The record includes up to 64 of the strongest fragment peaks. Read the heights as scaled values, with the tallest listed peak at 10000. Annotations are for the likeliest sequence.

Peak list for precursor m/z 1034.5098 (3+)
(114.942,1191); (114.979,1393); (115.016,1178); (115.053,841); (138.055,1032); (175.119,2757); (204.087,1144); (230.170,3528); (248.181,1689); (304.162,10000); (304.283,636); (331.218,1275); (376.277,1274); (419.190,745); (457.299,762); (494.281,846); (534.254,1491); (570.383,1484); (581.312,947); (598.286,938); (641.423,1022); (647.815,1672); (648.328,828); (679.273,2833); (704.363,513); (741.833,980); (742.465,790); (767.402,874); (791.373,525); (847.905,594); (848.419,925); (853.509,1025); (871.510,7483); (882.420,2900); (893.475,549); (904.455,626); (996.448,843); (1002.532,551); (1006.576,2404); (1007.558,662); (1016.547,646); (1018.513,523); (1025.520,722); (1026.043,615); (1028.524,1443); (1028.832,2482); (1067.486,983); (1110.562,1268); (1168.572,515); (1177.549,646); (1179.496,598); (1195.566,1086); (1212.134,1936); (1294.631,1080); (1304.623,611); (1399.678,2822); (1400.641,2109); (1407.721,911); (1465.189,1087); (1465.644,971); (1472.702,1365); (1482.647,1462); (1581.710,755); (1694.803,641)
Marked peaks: y1 175.119, y2 304.162, y3 419.190, y5 679.273, y10 1482.647, y10^2 741.833, y11 1581.710, y11^2 791.373, y12 1694.803, y12^2 847.905, y13^2 904.455, y17^2 1110.562, y20^2 1304.623, b1 331.218, b2 494.281, b3 581.312, b4 767.402, b5 882.420, b6 996.448, b7 1067.486, b8 1195.566, b9 1294.631, b10 1407.721, b17^2 1212.134, b20^2 1399.678, y10-NH3 1465.644, b8-H2O 1177.549, precursor-NH3^3 1028.832, intact tag 230.170
Candidates, best first:
1. (tmt)-TYSWDNAQVLLVGNK(tmt)C(cam)DMEDER | 0.99
Modifications: a TMT 6/10/11-plex tag on the N-terminus, a TMT 6/10/11-plex tag on K15 and carbamidomethylation on C16; Mass error: +2.5 ppm; Share of listed intensity explained: 53%; Bonds covered: 16 of 21; Protein: Ras-related protein Rab-3A (Rab3a, P63012); Organism: Rattus norvegicus; Residues whose order the peaks leave open: G13-D17, M18-E19

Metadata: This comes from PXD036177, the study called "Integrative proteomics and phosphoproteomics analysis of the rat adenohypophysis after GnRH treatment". The sample was obtained from Rattus norvegicus. Experimental condition: material: adenohypophysis; multiplexed conditions: negative control and GnRH (gonadorelin) treated. Digestion enzyme: trypsin. For these measurements the instrument was Q Exactive HF and fragmentation was done by HCD.